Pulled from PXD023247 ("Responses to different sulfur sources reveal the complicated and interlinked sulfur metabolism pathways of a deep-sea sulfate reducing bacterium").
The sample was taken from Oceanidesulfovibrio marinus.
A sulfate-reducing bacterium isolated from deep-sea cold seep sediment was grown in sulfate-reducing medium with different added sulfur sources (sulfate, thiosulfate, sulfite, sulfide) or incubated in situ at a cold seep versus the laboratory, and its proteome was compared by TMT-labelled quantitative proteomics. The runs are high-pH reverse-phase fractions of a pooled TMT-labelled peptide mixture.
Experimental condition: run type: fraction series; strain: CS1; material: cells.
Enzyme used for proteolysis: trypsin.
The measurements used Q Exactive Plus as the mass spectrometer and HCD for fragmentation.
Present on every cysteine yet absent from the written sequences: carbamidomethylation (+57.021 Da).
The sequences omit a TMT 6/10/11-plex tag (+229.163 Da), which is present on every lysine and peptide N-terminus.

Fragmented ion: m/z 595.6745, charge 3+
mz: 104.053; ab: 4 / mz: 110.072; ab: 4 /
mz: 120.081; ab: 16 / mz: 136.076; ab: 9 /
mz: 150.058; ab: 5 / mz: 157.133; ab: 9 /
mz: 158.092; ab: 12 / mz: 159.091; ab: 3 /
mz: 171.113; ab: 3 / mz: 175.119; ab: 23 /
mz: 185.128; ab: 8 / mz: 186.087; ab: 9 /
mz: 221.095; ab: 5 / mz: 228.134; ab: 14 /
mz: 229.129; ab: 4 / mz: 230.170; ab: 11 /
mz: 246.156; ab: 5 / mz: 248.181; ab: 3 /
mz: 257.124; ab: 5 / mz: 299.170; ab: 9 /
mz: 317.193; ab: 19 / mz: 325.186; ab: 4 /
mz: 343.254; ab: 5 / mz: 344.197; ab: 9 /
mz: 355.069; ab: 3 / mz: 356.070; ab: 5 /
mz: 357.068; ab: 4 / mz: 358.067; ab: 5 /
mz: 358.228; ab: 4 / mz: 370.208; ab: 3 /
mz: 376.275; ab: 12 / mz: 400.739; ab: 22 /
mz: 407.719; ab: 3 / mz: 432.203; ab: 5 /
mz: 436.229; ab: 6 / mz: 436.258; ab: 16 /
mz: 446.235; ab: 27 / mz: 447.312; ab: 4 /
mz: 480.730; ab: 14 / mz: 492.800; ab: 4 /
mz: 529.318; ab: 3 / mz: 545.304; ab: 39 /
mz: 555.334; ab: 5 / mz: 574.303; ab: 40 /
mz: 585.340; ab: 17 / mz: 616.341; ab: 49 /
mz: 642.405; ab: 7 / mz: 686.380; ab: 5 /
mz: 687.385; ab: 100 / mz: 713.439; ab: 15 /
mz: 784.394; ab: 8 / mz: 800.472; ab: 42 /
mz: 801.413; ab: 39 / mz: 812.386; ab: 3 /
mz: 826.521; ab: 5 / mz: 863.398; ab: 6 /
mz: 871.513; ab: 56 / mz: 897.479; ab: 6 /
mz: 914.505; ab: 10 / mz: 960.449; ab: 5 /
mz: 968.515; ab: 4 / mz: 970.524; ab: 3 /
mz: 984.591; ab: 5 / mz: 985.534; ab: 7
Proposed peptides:
1. QTDLLALNAAVEAAR (secure)
Mass error: +1.2 ppm; Bond coverage: 13 of 14; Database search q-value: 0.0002; Precursor neutral mass: 1784.002 Da
Ions assigned:
mz: 104.053; ab: 4; id: ? / mz: 110.072; ab: 4; id: ? /
mz: 120.081; ab: 16; id: ? / mz: 136.076; ab: 9; id: ? /
mz: 150.058; ab: 5; id: ? / mz: 157.133; ab: 9; id: int. LA-CO /
mz: 158.092; ab: 12; id: y(1)-NH3 / mz: 159.091; ab: 3; id: ? /
mz: 171.113; ab: 3; id: int. AV / mz: 175.119; ab: 23; id: y(1) /
mz: 185.128; ab: 8; id: int. LA / mz: 186.087; ab: 9; id: int. NA /
mz: 221.095; ab: 5; id: ? / mz: 228.134; ab: 14; id: int. LN /
mz: 229.129; ab: 4; id: y(2)-NH3 / mz: 230.170; ab: 11; id: intact tag /
mz: 246.156; ab: 5; id: y(2) / mz: 248.181; ab: 3; id: ? /
mz: 257.124; ab: 5; id: int. NAA / mz: 299.170; ab: 9; id: int. ALN /
mz: 317.193; ab: 19; id: y(3) / mz: 325.186; ab: 4; id: ? /
mz: 343.254; ab: 5; id: ? / mz: 344.197; ab: 9; id: y(7) 2+ /
mz: 355.069; ab: 3; id: ? / mz: 356.070; ab: 5; id: ? /
mz: 357.068; ab: 4; id: ? / mz: 358.067; ab: 5; id: ? /
mz: 358.228; ab: 4; id: b(1) / mz: 370.208; ab: 3; id: int. ALNA /
mz: 376.275; ab: 12; id: ? / mz: 400.739; ab: 22; id: ? /
mz: 407.719; ab: 3; id: ? / mz: 432.203; ab: 5; id: ? /
mz: 436.229; ab: 6; id: ? / mz: 436.258; ab: 16; id: ? /
mz: 446.235; ab: 27; id: y(4) / mz: 447.312; ab: 4; id: ? /
mz: 480.730; ab: 14; id: ? / mz: 492.800; ab: 4; id: ? /
mz: 529.318; ab: 3; id: ? / mz: 545.304; ab: 39; id: y(5) /
mz: 555.334; ab: 5; id: ? / mz: 574.303; ab: 40; id: b(3) /
mz: 585.340; ab: 17; id: ? / mz: 616.341; ab: 49; id: y(6) /
mz: 642.405; ab: 7; id: ? / mz: 686.380; ab: 5; id: ? /
mz: 687.385; ab: 100; id: b(4) / mz: 713.439; ab: 15; id: ? /
mz: 784.394; ab: 8; id: y(8)-NH3 / mz: 800.472; ab: 42; id: b(5) /
mz: 801.413; ab: 39; id: y(8) / mz: 812.386; ab: 3; id: ? /
mz: 826.521; ab: 5; id: ? / mz: 863.398; ab: 6; id: ? /
mz: 871.513; ab: 56; id: b(6) / mz: 897.479; ab: 6; id: y(9)-NH3 /
mz: 914.505; ab: 10; id: y(9) / mz: 960.449; ab: 5; id: ? /
mz: 968.515; ab: 4; id: y(10)-NH3 / mz: 970.524; ab: 3; id: ? /
mz: 984.591; ab: 5; id: b(7) / mz: 985.534; ab: 7; id: y(10)